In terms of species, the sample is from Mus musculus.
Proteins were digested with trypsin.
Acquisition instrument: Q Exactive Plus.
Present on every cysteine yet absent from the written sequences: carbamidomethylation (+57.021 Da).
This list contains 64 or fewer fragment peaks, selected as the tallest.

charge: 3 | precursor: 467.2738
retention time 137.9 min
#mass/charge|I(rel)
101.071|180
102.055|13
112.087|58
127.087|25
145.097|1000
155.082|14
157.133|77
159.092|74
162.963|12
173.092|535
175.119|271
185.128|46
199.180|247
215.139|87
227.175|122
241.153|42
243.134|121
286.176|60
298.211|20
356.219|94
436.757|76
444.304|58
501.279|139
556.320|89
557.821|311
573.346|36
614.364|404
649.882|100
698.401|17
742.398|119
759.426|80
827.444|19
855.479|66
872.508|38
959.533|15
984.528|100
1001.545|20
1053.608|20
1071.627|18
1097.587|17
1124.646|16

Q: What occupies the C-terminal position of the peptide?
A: R, that is, arginine.

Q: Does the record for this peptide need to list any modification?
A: No, none.

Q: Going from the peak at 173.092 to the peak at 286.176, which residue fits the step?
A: Gap of 113.084 observed, consistent with residue mass 113.084 for leucine or isoleucine (L/I).

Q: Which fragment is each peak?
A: y1 +R 175.119 | y3 +LR 444.304 | y4 +E 573.346 | y5 +W 759.426 | y6 +L 872.508 | y6++ 436.757 | y7 +E 1001.545 | y7++ 501.279 | y8++ +L 557.821 | y9++ +L 614.364 | y10++ +A 649.882 | b2 +TA 173.092 | b3 +L 286.176 | y4-NH3 556.320 | y5-NH3 742.398 | y6-NH3 855.479 | y7-NH3 984.528 | b2-H2O 155.082 | a2 145.097 | internal AL-CO 157.133 | internal AL 185.128 | internal LL-CO 199.180 | internal LE-CO 215.139 | internal LL 227.175 | internal LE 243.134 | internal ALL 298.211 | internal LLE 356.219 | immonium E 102.055 | immonium R-NH3 112.087 | immonium W 159.092

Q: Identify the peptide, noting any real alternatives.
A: TALLELWELRR (very strong, 99%)

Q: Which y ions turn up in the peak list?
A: y1, y3, y4, y5, y6, y7, y8, y9 and y10.

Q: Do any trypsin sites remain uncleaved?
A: It contains 1, located after R10.

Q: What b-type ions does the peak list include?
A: b2 and b3.

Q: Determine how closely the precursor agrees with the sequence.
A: Error +0.9 ppm vs. calculated m/z 467.2734.